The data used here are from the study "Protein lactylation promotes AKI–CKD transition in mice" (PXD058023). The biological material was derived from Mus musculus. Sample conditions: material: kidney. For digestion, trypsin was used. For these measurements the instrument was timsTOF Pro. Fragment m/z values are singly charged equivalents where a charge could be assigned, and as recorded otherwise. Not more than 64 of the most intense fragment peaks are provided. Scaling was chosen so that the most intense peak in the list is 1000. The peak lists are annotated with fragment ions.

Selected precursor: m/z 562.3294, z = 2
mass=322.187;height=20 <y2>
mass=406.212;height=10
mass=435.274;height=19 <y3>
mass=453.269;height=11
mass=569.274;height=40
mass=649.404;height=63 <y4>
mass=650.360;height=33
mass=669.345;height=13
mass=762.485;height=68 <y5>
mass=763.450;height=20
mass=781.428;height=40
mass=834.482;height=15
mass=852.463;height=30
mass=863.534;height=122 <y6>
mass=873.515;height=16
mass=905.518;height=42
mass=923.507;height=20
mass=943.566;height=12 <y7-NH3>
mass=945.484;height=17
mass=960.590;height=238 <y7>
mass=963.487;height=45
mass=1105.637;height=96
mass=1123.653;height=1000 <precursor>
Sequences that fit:
1) YPTLK[hydroxyisobutyryl]IFR [uncertain]
2) YPTLK[hydroxyisobutyryl]LFR [outside chance]
Mass alone cannot separate the I and L versions.